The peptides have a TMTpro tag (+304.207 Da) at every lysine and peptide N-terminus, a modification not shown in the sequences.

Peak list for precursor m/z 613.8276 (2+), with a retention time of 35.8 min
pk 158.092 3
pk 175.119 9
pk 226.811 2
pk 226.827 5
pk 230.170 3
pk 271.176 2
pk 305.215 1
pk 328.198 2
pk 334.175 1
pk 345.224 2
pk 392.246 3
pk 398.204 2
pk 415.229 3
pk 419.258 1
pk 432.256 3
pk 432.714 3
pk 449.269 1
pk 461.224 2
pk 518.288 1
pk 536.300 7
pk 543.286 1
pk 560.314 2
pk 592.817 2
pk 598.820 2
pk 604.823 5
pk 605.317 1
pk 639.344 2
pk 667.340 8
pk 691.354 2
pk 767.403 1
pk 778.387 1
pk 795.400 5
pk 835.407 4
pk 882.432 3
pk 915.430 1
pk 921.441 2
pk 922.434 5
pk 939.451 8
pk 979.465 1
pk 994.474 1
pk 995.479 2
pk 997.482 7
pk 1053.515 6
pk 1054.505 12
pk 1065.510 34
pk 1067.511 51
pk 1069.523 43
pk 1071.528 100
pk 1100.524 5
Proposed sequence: SGSMQSGLR, probability 0.99
Calculated monoisotopic mass: 1225.6410 Da
Precursor error: -0.3 ppm
Share of listed intensity explained: 22%
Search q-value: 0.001
Residues the ladder does not order: none
Fragment annotation: y1-17 at 158.092; y1 at 175.119; y2-17 at 271.176; cleaved tag at 305.215; y3-17 at 328.198; y3 at 345.224; b1 at 392.246; y4-17 at 415.229; y4 at 432.256; b2 at 449.269; b3-18 at 518.288; b3 at 536.300; y5-17 at 543.286; y5 at 560.314; precursor-18(2+) at 604.823; precursor-17(2+) at 605.317; a4 at 639.344; b4 at 667.340; y6 at 691.354; a5 at 767.403; y7 at 778.387; b5 at 795.400; y8 at 835.407; b6 at 882.432; b7-18 at 921.441; b7 at 939.451

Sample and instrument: Digestion: trypsin. Run on Orbitrap Fusion Lumos.